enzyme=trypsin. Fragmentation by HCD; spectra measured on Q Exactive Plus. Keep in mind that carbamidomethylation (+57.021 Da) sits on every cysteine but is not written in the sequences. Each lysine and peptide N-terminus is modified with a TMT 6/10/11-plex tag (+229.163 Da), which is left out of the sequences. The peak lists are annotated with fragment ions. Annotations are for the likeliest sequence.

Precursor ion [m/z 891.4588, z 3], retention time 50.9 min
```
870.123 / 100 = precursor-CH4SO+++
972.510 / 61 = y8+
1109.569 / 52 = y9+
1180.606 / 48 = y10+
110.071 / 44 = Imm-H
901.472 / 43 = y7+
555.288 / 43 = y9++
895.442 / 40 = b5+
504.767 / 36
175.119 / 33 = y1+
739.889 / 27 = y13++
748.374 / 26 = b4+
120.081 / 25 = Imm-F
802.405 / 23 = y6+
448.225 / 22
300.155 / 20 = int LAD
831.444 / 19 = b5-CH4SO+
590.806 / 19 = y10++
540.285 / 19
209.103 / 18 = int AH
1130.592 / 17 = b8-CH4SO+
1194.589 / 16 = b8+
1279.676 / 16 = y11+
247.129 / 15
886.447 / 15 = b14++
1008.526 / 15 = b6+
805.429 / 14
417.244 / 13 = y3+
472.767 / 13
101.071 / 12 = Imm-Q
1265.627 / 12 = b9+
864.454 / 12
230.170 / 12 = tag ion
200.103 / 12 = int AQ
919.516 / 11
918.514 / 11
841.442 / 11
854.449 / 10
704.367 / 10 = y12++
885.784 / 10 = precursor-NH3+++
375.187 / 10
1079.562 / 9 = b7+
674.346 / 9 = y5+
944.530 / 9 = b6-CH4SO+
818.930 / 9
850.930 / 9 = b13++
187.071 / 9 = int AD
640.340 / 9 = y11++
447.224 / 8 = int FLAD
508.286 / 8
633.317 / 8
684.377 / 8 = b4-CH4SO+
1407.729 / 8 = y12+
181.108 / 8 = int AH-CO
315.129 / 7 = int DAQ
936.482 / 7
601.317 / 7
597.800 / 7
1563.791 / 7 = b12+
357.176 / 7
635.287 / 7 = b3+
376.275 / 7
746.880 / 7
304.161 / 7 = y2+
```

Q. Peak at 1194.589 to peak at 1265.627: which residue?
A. Gap 71.038: alanine (A), residue mass 71.037.

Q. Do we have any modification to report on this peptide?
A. Yes, modified as follows: oxidation on M1.

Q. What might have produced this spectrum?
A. M[Oxidation]EELFLADAQVAHAVQQEIER
Confidence: 99%

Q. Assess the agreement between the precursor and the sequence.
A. Since the calculated m/z is 891.4566, the error works out to +2.5 ppm.

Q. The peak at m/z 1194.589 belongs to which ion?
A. The ion observed at m/z 1194.589 is b8+. It represents the first 8 residues (MEELFLAD), charge 1+.

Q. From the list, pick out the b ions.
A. b3, b4, b5, b6, b7, b8, b9, b12, b13 and b14.

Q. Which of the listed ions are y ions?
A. y1, y2, y3, y5, y6, y7, y8, y9, y10, y11, y12 and y13.